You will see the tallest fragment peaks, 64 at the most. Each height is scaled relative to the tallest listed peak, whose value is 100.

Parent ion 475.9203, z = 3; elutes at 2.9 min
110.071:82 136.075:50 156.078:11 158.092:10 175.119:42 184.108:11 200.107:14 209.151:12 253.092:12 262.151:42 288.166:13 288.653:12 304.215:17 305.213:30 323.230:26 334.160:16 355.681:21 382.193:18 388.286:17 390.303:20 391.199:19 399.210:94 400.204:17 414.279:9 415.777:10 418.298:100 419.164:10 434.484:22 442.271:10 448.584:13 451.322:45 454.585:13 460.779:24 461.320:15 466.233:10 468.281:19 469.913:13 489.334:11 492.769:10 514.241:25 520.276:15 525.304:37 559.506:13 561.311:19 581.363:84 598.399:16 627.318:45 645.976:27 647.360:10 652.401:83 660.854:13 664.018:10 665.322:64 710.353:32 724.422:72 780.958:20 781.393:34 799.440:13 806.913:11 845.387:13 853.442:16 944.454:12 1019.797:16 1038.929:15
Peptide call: [TMTpro]-LYAM[Oxidation]LDHSR (confident)
Formula: C56[13C]7H101N15[15N]2O18S; Calculated mass: 1424.7407 Da; Cleavages seen: 8 of 8; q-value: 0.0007; Source protein: Myelin protein P0 (MPZ, P25189); Residues: 219-227; Taxon: Homo sapiens; Peptide ends: one end was not made by the enzyme; Order not shown by the fragments: none
Fragment assignments:
ion	m/z
y1+	175.119
y2+	262.151
y3+	399.210
y3++	200.107
y4+	514.241
y5+	627.318
y7+	845.387
b1+	418.298
b2+	581.363
b3+	652.401
b4+	799.440
y1-NH3+	158.092
y6-CH4SO+	710.353
y7-CH4SO+	781.393
y8-CH4SO+	944.454
a1+	390.303
p-CH4SO+++	454.585
p-H2O+++	469.913
int DH	253.092
imm H	110.071
imm Y	136.075
tag ion	305.213

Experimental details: The sample under study is from Homo sapiens. Recorded for this sample: run type: fraction series; material: spinal cord tissue; extract: high-pH reversed-phase peptide fraction; fraction: 87. Enzymatic digestion was performed using trypsin. For these measurements the instrument was Orbitrap Astral and fragmentation was done by HCD.